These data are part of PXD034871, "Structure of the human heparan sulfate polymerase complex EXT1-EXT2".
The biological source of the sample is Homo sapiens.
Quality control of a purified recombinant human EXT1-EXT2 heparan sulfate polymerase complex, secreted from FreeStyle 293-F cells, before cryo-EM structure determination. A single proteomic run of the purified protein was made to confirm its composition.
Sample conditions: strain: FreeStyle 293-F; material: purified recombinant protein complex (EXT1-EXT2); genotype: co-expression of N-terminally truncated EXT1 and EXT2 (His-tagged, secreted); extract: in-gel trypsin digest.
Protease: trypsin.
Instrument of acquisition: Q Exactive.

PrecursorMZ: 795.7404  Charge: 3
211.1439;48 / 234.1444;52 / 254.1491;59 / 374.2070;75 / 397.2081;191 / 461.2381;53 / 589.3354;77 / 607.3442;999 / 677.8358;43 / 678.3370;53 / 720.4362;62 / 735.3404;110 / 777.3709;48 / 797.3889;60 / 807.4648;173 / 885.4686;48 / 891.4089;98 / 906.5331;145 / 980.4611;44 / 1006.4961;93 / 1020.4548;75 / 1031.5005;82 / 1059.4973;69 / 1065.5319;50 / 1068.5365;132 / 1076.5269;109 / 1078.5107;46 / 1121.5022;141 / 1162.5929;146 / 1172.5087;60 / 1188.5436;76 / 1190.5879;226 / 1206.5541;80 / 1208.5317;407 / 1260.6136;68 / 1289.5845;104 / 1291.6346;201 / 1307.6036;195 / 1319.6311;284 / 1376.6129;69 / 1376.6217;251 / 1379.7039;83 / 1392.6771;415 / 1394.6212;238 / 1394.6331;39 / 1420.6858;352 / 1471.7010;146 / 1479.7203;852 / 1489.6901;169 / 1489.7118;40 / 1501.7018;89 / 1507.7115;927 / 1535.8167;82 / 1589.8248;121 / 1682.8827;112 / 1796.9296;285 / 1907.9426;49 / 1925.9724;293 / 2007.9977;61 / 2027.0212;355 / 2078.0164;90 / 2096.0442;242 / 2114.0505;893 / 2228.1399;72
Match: ASISTENFRPNFDVSIP[+15.9949]LFSK
Certainty: very low, 30%
Ion assignments:
- 607.3442: y5
- 2114.0505: y18
- 2027.0212: y17
- 1925.9724: y16
- 1796.9296: y15
- 2096.0442: y18-H2O
- 807.4648: y7
- 906.5331: y8
- 1682.8827: y14
- 1076.5269: b19++
- 1006.4961: b9
- 1379.7039: y12
- 1535.8167: y13
- 589.3354: y5-H2O
- 374.2070: int. P[+15.9949]LF
- 720.4362: y6
- 254.1491: b3-H2O
- 461.2381: int. P[+15.9949]LFS
- 234.1444: y2
- 1907.9426: y16-H2O